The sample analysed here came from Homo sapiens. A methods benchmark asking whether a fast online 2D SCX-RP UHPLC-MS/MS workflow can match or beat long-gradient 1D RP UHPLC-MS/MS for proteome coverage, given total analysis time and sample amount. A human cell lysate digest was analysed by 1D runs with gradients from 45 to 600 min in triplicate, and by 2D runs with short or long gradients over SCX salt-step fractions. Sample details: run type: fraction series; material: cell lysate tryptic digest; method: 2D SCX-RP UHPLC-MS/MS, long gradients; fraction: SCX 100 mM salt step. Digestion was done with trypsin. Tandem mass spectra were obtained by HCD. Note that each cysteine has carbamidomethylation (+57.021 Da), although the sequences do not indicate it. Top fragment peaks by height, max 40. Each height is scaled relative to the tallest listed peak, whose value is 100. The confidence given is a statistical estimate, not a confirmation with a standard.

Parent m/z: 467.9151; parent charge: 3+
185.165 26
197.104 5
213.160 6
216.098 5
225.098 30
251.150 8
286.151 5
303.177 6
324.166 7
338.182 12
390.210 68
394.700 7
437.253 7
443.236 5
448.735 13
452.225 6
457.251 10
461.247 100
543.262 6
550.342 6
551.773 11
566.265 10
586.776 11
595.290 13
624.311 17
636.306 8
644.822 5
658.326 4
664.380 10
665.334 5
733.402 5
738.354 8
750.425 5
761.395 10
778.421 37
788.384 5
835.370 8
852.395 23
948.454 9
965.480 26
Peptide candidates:
- LVSHLNNYASQR (almost certain, 99%)
Mods: none
Chemical formula: C60H96N20O19
Bonds covered: 10 of 11
Protein's organism: Homo sapiens
Precursor neutral mass: 1400.723 Da
Annotation:
185.165 26 a2+
197.104 5 internal SH-CO
213.160 6 b2+
216.098 5 internal SQ
225.098 30 internal SH
251.150 8 internal HL
286.151 5 y2-NH3+
303.177 6 y2+
324.166 7 internal VSH
338.182 12 internal SHL
390.210 68 y3+
394.700 7 unassigned
437.253 7 b4+
443.236 5 y4-H2O+
448.735 13 unassigned
452.225 6 internal SHLN
457.251 10 unassigned
461.247 100 y4+
543.262 6 y9-NH3++
550.342 6 unassigned
551.773 11 y9++
566.265 10 unassigned
586.776 11 y10-NH3++
595.290 13 y10++
624.311 17 y5+
636.306 8 y11-NH3++
644.822 5 y11++
658.326 4 unassigned
664.380 10 b6+
665.334 5 unassigned
733.402 5 unassigned
738.354 8 y6+
750.425 5 a7+
761.395 10 b7-NH3+
778.421 37 b7+
788.384 5 unassigned
835.370 8 y7-NH3+
852.395 23 y7+
948.454 9 y8-NH3+
965.480 26 y8+